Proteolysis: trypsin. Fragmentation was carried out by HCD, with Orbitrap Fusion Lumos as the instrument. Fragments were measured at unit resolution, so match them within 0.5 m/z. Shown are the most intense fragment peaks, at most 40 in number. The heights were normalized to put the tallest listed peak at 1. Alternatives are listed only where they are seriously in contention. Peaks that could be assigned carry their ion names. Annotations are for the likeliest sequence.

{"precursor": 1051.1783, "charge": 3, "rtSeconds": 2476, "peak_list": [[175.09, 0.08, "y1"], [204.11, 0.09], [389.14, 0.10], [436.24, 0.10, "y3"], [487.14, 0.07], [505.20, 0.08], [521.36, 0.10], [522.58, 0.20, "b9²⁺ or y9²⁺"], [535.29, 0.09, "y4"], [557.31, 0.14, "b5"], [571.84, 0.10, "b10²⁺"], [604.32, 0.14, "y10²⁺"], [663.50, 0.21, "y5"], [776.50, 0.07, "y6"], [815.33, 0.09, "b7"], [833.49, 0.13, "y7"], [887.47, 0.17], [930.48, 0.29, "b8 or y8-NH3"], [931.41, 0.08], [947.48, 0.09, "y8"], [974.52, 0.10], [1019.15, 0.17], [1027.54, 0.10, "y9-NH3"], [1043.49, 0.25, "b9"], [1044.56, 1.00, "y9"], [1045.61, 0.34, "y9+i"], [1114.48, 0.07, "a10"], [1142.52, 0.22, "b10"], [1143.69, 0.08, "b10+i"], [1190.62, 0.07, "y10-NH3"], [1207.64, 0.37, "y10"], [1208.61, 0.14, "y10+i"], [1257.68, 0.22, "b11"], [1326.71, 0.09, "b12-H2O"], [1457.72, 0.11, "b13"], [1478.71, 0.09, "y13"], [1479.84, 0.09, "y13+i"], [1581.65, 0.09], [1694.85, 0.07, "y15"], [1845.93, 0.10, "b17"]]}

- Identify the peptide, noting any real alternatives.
  - RATLDEEDLVDSLSEGDVYPNGLQVNFR: 99%

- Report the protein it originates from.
  Endothelin-converting enzyme 1 (Ece1, Q4PZA2), residues 22 to 49.

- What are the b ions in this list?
  b5, b7, b9, b10, b11, b13 and b17.

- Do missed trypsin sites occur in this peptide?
  The count is 1, after R1.

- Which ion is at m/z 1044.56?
  mz=1044.56; ion=y9; description=the last 9 residues (PNGLQVNFR), charge 1+